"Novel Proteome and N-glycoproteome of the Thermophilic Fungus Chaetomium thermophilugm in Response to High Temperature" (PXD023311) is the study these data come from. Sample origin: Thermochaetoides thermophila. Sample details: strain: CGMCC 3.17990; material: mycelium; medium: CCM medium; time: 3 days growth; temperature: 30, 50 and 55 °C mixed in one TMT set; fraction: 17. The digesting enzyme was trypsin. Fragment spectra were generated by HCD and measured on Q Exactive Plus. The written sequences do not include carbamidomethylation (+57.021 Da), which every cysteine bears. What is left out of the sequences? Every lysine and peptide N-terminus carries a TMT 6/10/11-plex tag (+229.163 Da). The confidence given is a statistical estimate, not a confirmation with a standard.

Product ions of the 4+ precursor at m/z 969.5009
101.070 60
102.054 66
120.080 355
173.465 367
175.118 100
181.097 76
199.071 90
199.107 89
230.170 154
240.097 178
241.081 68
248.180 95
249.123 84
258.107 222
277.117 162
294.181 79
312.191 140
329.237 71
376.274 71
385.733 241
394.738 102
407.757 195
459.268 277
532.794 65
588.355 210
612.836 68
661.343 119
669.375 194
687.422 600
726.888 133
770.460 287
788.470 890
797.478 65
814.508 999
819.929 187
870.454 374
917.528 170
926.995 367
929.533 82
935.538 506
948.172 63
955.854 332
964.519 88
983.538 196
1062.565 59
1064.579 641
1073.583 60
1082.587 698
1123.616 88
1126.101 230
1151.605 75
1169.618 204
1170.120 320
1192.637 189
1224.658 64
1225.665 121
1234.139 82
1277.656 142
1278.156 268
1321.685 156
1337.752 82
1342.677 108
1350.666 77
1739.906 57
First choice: VTGTVTFEQESESSPTIITWDITGHDPNAKR
Confidence: high, 99%
Mods: only the fixed ones
Elemental formula: C164[13C]8H270N42[15N]2O57
Mass error: -1.2 ppm
Explained intensity: 81%
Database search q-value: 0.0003
Protein match: Superoxide dismutase [Cu-Zn] (CTHT_0013440, G0S1F8)
Residues: 14-44
Taxon: Chaetomium thermophilum
Neutral mass: 3873.974 Da
Order not shown by the fragments: T2-T4, P15-T16, G24-H25, P27-K30
Explained peaks:
175.118	y1
814.508	y5
407.757	y5²⁺
929.533	y6
1123.616	y8
1224.658	y9
612.836	y9²⁺
1337.752	y10
669.375	y10²⁺
726.888	y11²⁺
819.929	y12²⁺
1739.906	y13
870.454	y13²⁺
926.995	y14²⁺
983.538	y15²⁺
1082.587	y17²⁺
1126.101	y18²⁺
1169.618	y19²⁺
1234.139	y20²⁺
1277.656	y21²⁺
329.237	b1
588.355	b4
687.422	b5
788.470	b6
935.538	b7
1064.579	b8
1192.637	b9
1321.685	b10
797.478	y5-NH3
1073.583	y17-H2O²⁺
770.460	b6-H2O
917.528	b7-H2O
181.097	int PT-H2O
199.107	int PT
240.097	int EQ-H2O
249.123	int TF
258.107	int EQ
277.117	int FE
294.181	int PTI-H2O
312.191	int PTI
101.070	imm. Q
102.054	imm. E
120.080	imm. F
230.170	tag ion
1170.120	y19²⁺ 13C
1278.156	y21²⁺ 13C